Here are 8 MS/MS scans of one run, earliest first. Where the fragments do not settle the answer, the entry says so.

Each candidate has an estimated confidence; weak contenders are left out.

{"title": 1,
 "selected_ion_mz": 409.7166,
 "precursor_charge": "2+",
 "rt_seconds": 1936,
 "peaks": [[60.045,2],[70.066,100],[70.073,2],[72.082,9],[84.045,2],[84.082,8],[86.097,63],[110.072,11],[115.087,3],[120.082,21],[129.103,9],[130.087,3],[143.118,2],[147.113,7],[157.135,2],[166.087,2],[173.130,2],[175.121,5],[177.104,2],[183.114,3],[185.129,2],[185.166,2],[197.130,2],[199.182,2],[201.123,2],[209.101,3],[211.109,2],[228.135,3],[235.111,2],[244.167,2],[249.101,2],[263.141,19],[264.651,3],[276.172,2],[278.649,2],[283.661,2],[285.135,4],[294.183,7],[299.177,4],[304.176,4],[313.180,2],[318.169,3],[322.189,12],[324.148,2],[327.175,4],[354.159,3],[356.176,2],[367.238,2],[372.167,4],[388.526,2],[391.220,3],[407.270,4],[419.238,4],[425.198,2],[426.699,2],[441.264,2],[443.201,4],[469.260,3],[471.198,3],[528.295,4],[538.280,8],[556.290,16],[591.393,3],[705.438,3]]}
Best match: LAHFSPF - highly likely, 90%
PTMs: none
Formula: C41H55N9O9
Intensity explained: 69%
Bonds covered: 5 of 6
Termini: one end was not made by the enzyme
Peak assignments: immonium S = 60.045, immonium P = 70.066, immonium L/I = 86.097, immonium H = 110.072, immonium F = 120.082, a2 = 157.135, y1 = 166.087, b2 = 185.129, int FS = 235.111, y2 = 263.141, b5++ = 278.649, int HF = 285.135, b3-H2O = 304.176, b6-H2O++ = 318.169, b3 = 322.189, b6++ = 327.175, int HFS-H2O = 354.159, int AHF = 356.176, int HFS = 372.167, a4 = 441.264, b4 = 469.260, a5 = 528.295, b5-H2O = 538.280, b5 = 556.290

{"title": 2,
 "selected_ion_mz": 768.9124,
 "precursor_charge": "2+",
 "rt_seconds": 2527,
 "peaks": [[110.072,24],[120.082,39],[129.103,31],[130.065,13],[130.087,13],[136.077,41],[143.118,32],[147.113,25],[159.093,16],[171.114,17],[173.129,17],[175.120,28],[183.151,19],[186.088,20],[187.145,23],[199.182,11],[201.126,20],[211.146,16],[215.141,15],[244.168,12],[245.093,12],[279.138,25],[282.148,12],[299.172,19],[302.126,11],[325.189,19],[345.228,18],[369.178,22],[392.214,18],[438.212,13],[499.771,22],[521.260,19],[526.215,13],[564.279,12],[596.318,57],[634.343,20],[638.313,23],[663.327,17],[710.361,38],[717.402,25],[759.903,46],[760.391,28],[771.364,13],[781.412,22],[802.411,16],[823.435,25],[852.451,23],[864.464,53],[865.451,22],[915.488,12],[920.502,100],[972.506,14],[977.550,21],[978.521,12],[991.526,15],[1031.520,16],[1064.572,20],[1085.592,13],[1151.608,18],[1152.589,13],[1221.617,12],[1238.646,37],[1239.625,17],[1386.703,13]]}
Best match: QGLSSSIFTK(+27.99)DLGR - highly likely, 85%; alternatively something else - less likely, 15%
PTMs: formylation on K10
Formula: C66H109N19O23
Intensity explained: 31%
Bonds covered: 9 of 13
Peak assignments: immonium F = 120.082, y1 = 175.120, b2 = 186.088, b3-NH3 = 282.148, b3 = 299.172, y3 = 345.228, b4-NH3 = 369.178, y6 = 717.402, precursor-H2O++ = 759.903, precursor-NH3++ = 760.391, b8-H2O = 802.411, y7 = 864.464, y8 = 977.550, y9 = 1064.572, y10 = 1151.608, y11-NH3 = 1221.617, y11 = 1238.646

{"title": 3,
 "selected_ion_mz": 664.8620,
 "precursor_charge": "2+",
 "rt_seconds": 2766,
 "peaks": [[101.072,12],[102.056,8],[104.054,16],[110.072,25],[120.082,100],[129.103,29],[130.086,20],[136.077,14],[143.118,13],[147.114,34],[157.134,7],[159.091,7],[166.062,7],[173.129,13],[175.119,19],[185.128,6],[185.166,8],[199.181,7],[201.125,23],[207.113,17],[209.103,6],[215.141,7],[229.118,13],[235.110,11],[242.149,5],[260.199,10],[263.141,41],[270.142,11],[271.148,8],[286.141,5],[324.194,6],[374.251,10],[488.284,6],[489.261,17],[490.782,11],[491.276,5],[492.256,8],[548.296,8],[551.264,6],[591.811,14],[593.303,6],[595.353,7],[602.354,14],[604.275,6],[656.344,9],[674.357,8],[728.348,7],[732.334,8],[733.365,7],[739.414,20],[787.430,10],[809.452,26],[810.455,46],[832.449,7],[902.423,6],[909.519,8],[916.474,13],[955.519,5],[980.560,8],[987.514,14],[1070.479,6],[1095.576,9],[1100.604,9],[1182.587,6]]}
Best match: EVLAELE(+57.02)ALER - more likely than not, 70%; alternatively something else - less likely, 30%
Peak assignments: a1 = 102.056, y1 = 175.119, a2 = 201.125, b2 = 229.118, b3-H2O = 324.194, y4 = 488.284, precursor-NH3++ = 656.344, y5 = 674.357, y6 = 787.430, y7 = 916.474, y8 = 987.514, y9 = 1100.604

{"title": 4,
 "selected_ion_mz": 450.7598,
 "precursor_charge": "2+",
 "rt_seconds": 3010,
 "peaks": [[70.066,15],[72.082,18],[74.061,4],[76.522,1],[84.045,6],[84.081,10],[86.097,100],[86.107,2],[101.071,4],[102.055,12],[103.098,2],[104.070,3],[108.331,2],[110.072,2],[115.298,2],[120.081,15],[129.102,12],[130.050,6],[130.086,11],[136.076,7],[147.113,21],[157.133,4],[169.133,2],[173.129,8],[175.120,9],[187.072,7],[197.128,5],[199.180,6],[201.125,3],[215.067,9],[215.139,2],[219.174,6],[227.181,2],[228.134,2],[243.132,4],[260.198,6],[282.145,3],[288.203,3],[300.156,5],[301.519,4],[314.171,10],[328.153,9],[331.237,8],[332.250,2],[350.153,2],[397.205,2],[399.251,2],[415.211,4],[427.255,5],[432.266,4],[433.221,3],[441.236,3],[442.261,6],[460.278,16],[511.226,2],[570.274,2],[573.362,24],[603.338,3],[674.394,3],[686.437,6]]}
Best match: (+27.99)-GELLEAIK - highly likely, 85%; alternatively something else - less likely, 15%
PTMs: formylation on the N-terminus
Formula: C40H69N9O14
Intensity explained: 60%
Bonds covered: 6 of 7
Peak assignments: immonium E-H2O = 84.045, immonium K-NH3 = 84.081, immonium L/I = 86.097, immonium E = 102.055, y1-H2O = 129.102, y1-NH3 = 130.086, y1 = 147.113, a2 = 187.072, b2 = 215.067, y2 = 260.198, a3 = 300.156, int LEA = 314.171, b3 = 328.153, y3 = 331.237, int LLEA = 427.255, b4 = 441.236, y4 = 460.278, b5 = 570.274, y5 = 573.362

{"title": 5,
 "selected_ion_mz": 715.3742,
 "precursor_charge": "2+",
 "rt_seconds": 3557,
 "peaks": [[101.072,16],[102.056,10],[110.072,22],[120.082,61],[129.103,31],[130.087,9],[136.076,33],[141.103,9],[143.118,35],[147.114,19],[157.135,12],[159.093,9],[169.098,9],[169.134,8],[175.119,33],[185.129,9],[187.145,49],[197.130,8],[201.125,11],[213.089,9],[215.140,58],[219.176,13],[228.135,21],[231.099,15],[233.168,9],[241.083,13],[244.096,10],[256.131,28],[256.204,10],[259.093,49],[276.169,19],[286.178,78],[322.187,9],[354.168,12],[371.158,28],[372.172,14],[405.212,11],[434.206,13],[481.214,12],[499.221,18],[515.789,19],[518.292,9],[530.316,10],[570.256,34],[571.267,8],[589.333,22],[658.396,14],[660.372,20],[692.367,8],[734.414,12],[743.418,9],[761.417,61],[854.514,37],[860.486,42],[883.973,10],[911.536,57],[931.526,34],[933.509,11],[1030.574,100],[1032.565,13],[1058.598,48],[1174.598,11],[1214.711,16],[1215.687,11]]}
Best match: (+27.99)-NIDQAVTAALETR - highly likely, 90%
PTMs: formylation on the N-terminus
Formula: C59H100N18O23
Intensity explained: 30%
Bonds covered: 11 of 12
Peak assignments: immonium Q = 101.072, immonium E = 102.056, y1 = 175.119, a2 = 228.135, b2 = 256.131, y2 = 276.169, b3 = 371.158, y3 = 405.212, b4-H2O = 481.214, b4 = 499.221, y4 = 518.292, b5 = 570.256, y5 = 589.333, y6 = 660.372, y7-H2O = 743.418, y7 = 761.417, y8 = 860.486, y9 = 931.526, y11 = 1174.598

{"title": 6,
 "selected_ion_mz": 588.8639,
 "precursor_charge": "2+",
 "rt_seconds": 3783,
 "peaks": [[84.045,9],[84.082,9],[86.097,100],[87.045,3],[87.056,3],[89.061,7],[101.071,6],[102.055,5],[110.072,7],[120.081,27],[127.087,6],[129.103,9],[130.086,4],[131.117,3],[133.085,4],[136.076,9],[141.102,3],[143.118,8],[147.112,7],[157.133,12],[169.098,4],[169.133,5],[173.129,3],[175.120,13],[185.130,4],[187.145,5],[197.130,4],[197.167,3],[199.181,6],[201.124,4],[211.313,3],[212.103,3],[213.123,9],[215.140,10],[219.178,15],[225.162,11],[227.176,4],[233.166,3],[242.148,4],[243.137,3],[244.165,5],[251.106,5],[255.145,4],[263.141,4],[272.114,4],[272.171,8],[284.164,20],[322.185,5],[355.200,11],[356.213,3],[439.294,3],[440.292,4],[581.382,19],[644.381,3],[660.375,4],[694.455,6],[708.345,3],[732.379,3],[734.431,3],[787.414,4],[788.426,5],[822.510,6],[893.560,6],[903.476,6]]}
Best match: (+27.99)-ALAAQLPVLPR - highly likely, 85%; alternatively something else - less likely, 15%
PTMs: formylation on the N-terminus
Formula: C54H93N15O14
Intensity explained: 47%
Bonds covered: 7 of 10
Peak assignments: immonium Q-NH3 = 84.045, immonium L/I = 86.097, immonium Q = 101.071, int PV-CO = 169.133, y1 = 175.120, a2 = 185.130, int PV = 197.130, b2 = 213.123, int QL = 242.148, y2-NH3 = 255.145, y2 = 272.171, b3 = 284.164, b4 = 355.200, y5 = 581.382, y6 = 694.455, y7 = 822.510, y8 = 893.560

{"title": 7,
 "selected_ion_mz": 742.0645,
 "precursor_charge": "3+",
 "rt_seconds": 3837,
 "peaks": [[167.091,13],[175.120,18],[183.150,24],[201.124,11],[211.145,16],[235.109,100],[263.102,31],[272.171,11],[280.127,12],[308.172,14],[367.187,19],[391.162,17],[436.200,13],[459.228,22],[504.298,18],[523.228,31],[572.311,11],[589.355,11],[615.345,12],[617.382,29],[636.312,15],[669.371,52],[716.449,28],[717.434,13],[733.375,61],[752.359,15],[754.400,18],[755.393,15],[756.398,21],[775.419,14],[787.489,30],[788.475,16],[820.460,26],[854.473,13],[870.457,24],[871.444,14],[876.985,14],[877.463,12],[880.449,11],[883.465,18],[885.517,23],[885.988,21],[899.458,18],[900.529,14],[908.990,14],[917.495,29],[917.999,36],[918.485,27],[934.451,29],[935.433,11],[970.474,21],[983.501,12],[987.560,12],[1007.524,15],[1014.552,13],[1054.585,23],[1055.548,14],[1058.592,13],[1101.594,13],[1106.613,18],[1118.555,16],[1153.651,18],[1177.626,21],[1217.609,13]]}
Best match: DFQPVLH(+57.02)LVALNSPLSGGM(+15.99)R - more likely than not, 70%; alternatively something else - less likely, 30%
Peak assignments: y1 = 175.120, a2 = 235.109, b2 = 263.102, y7++ = 367.187, b3 = 391.162, y4 = 436.200, y5-CH4SO = 459.228, y5 = 523.228, y6-CH4SO = 572.311, y6 = 636.312, y7-CH4SO = 669.371, int PVLH(+57.02)LV = 716.449, y7 = 733.375, y14-NH3++ = 754.400, y8-CH4SO = 756.398, b16-H2O++ = 885.988, y17-NH3++ = 908.990, y17++ = 917.495, y17++ isotope = 917.999, y9 = 934.451, b8 = 1007.524, b9 = 1106.613, y11 = 1118.555, b10 = 1177.626, y12 = 1217.609

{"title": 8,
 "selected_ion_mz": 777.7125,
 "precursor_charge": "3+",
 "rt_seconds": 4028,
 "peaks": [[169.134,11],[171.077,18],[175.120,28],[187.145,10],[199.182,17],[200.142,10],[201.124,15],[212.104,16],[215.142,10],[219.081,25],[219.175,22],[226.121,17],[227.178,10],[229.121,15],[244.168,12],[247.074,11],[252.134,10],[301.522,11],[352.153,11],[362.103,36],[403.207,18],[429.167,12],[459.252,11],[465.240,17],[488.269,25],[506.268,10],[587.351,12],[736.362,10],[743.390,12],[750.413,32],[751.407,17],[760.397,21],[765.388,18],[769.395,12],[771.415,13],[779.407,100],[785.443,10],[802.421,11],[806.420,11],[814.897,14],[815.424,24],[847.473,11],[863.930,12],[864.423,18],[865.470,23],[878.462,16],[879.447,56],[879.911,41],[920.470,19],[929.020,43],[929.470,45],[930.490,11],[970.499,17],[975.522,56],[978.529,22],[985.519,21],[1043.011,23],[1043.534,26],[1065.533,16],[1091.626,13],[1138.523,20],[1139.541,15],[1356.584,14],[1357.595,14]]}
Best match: DMDLVEVNEAFAPQYLAVER and a sodium ion in place of a proton (+21.982 Da), position not fixed by the fragments - about even, 40%; alternatively something else - about even, 60%
Peak assignments: y1 = 175.120, a2 = 219.081, y4-NH3++ = 229.121, b2 = 247.074, b3 = 362.103, y8++ = 488.269, y5 = 587.351, y6 = 750.413, y14++ = 814.897, y7 = 878.462, y8 = 975.522, y17++ = 985.519, y18++ = 1043.011, b12 = 1356.584, b12 isotope = 1357.595

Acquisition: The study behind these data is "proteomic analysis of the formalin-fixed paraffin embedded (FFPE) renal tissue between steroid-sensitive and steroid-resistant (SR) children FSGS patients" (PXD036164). The sample originates from Homo sapiens. Experimental condition: material: kidney biopsy, formalin-fixed paraffin-embedded; clinical group: focal segmental glomerulosclerosis (children). Digestion of the proteins employed trypsin. The measurements used Q Exactive HF as the mass spectrometer and HCD for fragmentation.